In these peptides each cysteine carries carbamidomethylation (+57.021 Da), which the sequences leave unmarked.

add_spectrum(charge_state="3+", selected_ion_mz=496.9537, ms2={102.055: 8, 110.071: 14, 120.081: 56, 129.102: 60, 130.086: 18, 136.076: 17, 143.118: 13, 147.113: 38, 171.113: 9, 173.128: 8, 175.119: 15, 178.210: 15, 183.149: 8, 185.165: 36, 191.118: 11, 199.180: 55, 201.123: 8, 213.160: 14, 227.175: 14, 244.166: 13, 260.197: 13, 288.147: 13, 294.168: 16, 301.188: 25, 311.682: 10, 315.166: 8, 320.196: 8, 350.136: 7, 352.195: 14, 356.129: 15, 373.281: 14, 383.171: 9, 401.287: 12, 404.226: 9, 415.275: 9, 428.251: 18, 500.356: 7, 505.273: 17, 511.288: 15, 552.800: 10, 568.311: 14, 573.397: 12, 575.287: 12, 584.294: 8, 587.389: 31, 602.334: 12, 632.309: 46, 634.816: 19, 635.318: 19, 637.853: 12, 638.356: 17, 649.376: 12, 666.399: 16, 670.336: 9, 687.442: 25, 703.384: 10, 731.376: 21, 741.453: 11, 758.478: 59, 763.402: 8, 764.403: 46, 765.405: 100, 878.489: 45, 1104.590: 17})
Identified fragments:
| m/z | ion |
|---|---|
| 102.055 | Imm-E |
| 129.102 | y1-H2O |
| 130.086 | y1-NH3 |
| 147.113 | y1 |
| 260.197 | y2 |
| 288.147 | b5 2+ |
| 315.166 | NSI internal |
| 373.281 | y3 |
| 428.251 | b4 |
| 511.288 | b5-CH4SO |
| 568.311 | b6-CH4SO |
| 573.397 | y5 |
| 575.287 | b5 |
| 632.309 | b6 |
| 687.442 | y6 |
| 703.384 | a7 |
| 731.376 | b7 |
| 741.453 | y7-NH3 |
| 758.478 | y7 |
Candidate sequences:
1. KGIEM[+15.9949]GVANSILIK, probability 99%
Modifications: oxidation on M5
Theoretical neutral mass: 1487.8382 Da
Precursor mass error: +0.8 ppm
Explained intensity: 33%
Bonds covered: 9 of 13
Order not fixed by the main ion series: K1-E4, S10-I11

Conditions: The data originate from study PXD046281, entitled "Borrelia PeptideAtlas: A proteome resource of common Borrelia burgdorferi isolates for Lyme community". Organism: Borreliella burgdorferi. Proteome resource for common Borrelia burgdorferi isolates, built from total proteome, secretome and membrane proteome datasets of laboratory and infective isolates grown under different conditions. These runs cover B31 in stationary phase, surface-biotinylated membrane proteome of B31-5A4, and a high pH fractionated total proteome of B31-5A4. Recorded for this sample: run type: fraction series; strain: B31-5A4; extract: total proteome, high pH reversed-phase fractionation; fraction: fraction 4.